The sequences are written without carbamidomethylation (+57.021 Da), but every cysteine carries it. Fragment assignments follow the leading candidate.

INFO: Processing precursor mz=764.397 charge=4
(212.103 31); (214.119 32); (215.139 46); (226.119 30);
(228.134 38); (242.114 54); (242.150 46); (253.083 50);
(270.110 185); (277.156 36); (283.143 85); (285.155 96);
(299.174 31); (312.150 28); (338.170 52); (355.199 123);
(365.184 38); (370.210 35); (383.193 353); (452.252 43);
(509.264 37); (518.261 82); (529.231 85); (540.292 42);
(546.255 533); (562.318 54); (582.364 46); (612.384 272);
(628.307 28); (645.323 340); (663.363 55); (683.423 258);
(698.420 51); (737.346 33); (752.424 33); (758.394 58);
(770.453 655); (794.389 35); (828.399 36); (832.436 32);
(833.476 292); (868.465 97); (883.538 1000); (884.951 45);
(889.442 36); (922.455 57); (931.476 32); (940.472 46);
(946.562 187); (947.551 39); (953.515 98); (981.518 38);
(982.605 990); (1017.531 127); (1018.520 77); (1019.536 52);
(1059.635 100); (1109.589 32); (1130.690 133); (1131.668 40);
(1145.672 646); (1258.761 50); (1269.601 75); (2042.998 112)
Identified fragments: 228.134 [b2], 312.150 [b3-NH3], 383.193 [b4-NH3], 540.292 [y4], 868.465 [y7], 884.951 [y15^2], 1109.589 [y9]
Assignment: QVTALTSQTENLESTITQQLSQIQQHK
Certainty: 60%

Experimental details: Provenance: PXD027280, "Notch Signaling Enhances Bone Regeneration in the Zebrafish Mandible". Taxon: Danio rerio. Sample conditions: material: regenerating mandible tissue. The protease here was trypsin. Tandem mass spectra were obtained on Q Exactive HF. Note that fragments of known charge are reported as if singly charged.